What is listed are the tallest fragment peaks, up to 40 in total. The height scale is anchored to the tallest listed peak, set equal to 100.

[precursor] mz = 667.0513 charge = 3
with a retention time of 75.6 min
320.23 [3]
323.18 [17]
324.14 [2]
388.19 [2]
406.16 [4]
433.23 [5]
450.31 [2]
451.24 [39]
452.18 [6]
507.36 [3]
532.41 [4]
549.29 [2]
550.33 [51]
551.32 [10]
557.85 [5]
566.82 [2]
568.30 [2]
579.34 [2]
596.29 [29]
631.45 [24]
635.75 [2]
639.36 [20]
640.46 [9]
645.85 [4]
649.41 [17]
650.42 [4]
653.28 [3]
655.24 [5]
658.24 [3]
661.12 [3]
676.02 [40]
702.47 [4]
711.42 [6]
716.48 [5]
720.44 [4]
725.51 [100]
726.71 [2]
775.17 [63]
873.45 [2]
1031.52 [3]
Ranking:
* (+304.21)-TPLQESATM(+15.99)AVVK(+304.21) | high
Error: +0.2 ppm
Matched intensity: 75%
Cleavages seen: 7 of 12
Protein's organism: Mus musculus
Labelled peaks:
406.16: b1
433.23: y1-18
451.24: y1
452.18: y1+i
507.36: b7-18^2
532.41: y2-18
550.33: y2
551.32: y2+i
557.85: b8-18^2
631.45: b9-18^2 or y3-18
649.41: y3
650.42: y3+i
676.02: b10^2
702.47: y4-18
720.44: y4
725.51: b11^2
775.17: b12^2
873.45: b5
1031.52: b7

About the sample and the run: Organism: Mus musculus. Conditions of this sample: strain: E14 embryonic stem cells, DPY30-mAID; material: cells; extract: immunoprecipitate; mixed conditions: vehicle (DMSO) 0 h and auxin 8 h; anti-RNA polymerase II and IgG control pull-downs. Proteolytic enzyme: trypsin. Acquired on Orbitrap Fusion Lumos with CID. Expect fragment mass errors of up to 0.5 m/z.